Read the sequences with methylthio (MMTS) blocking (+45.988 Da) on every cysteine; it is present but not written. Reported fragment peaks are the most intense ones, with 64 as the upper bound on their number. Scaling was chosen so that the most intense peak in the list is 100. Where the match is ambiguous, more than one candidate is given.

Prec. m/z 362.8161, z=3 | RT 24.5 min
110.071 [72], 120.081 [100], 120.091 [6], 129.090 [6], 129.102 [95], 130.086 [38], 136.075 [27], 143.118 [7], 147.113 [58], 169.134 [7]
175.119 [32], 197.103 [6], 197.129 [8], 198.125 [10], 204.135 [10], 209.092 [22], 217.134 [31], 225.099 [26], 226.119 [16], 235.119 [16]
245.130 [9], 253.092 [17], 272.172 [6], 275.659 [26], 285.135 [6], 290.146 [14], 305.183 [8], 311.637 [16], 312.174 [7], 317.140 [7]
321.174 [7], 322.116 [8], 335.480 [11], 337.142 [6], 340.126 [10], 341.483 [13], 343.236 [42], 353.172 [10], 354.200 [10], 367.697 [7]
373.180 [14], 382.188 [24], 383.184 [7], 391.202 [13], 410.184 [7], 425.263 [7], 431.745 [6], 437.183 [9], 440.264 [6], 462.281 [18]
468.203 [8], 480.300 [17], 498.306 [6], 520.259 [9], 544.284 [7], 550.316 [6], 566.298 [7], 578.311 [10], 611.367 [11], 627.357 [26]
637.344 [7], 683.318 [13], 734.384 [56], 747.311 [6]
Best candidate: SDHYFM(ox)DR
Certainty: 98%
Also possible: none
Mods: oxidation on M6
Formula: C46H63N13O16S
Mass error: +2.6 ppm
Cleavages seen: 4 of 7
Protein: Leucine-rich PPR motif-containing protein, mitochondrial (Lrpprc, Q5SGE0)
Location: 295-302
Taxon: Rattus norvegicus
Measured neutral mass: 1085.426 Da
Peak labels:
m/z 110.071: imm(H)
m/z 120.081: imm(F)
m/z 136.075: imm(Y)
m/z 175.119: y_1
m/z 290.146: y_2
m/z 322.116: b_3-H2O
m/z 340.126: b_3
m/z 341.483: precursor-CH4SO+++
m/z 373.180: y_3-CH4SO
m/z 437.183: y_3
m/z 683.318: y_5-CH4SO
m/z 747.311: y_5

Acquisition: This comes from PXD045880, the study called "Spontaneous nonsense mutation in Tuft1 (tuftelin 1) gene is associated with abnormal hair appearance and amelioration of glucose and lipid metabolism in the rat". The sample was obtained from Rattus norvegicus. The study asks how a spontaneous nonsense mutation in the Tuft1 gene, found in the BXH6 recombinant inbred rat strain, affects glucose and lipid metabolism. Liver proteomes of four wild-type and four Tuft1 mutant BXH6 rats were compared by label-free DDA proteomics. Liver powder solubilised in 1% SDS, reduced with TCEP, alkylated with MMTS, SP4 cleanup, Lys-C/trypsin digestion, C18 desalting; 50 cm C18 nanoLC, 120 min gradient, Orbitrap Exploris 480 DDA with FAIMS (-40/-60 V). Cleaved with trypsin. Instrument and fragmentation method: Orbitrap Exploris 480, HCD.